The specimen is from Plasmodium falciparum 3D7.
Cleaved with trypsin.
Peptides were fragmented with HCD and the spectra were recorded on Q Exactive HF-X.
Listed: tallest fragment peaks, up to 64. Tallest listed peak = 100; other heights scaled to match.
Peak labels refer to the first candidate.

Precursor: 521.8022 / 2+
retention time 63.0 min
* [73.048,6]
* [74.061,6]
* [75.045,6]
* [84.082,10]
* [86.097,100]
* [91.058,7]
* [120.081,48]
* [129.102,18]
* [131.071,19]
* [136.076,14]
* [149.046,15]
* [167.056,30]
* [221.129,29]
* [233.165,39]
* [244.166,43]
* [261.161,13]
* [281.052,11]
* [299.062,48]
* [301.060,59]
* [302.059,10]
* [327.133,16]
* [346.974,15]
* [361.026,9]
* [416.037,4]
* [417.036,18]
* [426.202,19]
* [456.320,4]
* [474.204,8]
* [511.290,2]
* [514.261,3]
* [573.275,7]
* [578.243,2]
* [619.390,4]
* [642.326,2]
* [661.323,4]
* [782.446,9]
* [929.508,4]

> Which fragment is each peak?
244.166	y2
456.320	y4
619.390	y5
782.446	y6
929.508	y7
261.161	b2
129.102	y1-H2O
233.165	a2
327.133	internal YY
426.202	internal YYV
474.204	internal FYY
573.275	internal FYYV
84.082	immonium K-NH3
86.097	immonium L/I
120.081	immonium F
136.076	immonium Y

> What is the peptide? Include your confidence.
IFYYVIPK
Match confidence: 0.99
Lower-ranked matches: nothing close

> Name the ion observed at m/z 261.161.
m/z: 261.161 | Ion: b2 | Description: the first 2 residues (IF), charge 1+

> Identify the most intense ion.
m/z 86.097 represents immonium L/I, namely the immonium ion of leucine or isoleucine.

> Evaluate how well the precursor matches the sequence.
The calculated m/z is 521.8022, so the error is -0.1 ppm.

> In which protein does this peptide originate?
Nucleolar preribosomal GTPase, putative (PF3D7_0528800, Q8I3H9), residues 476 to 483.